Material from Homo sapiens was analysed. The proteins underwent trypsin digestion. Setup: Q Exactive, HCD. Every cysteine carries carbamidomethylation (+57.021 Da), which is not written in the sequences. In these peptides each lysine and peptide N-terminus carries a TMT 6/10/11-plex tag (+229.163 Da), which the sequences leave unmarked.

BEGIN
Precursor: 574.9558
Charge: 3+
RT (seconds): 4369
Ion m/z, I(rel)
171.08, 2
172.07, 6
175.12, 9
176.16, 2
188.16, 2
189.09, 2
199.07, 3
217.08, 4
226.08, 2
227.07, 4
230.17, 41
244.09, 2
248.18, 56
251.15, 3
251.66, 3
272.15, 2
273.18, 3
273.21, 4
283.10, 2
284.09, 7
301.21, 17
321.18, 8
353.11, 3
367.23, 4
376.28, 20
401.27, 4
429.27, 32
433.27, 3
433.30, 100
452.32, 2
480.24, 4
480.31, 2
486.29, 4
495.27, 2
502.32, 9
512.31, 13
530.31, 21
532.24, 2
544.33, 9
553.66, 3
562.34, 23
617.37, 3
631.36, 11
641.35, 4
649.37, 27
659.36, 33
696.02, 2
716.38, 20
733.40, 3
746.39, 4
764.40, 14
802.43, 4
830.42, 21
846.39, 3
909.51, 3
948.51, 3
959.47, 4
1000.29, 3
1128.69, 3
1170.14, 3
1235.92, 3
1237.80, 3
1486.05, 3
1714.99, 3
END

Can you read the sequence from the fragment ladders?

Precursor record: m/z 574.9558 | charge 3+ | neutral mass 1721.846 Da.

We read the y series from the C-terminus, starting from water plus a proton (19.018):
y1 376.28: +357.26 = K(+229.16)
y2 433.30: +57.02 = G
y3 562.34: +129.04 = E
y4 649.37: +87.03 = S
y5 764.40: +115.03 = D
Step from the final y ion to the whole peptide (MH+): 958.45 = a stretch of undetermined residues

b series, N-terminal end first, starting from the mass of a proton (1.007):
b1 301.21: +300.20 = A with the terminal +229.16
b2 429.27: +128.06 = Q
b3 530.31: +101.04 = T
b4 659.36: +129.05 = E
b5 716.38: +57.02 = G
b6 830.42: +114.04 = N
b7 959.47: +129.05 = E

The peptide that matches is AQTEGNEDSEGK, with a calculated mass of 1721.847 Da.

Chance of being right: 99%
Annotated peaks: int(GN) at 172.07; int(SE-CO) at 189.09; int(SE-H2O) at 199.07; int(SE) at 217.08; int(NE-H2O) at 226.08; intact tag at 230.17; int(NE) at 244.09; a1 at 273.21; b1 at 301.21; y1 at 376.28; a2 at 401.27; b2 at 429.27; y2 at 433.30; a3 at 502.32; b3-H2O at 512.31; b3 at 530.31; y3-H2O at 544.33; y3 at 562.34; y4-H2O at 631.36; b4-H2O at 641.35; y4 at 649.37; b4 at 659.36; b5 at 716.38; y5-H2O at 746.39; y5 at 764.40; a6 at 802.43; b6 at 830.42; b7 at 959.47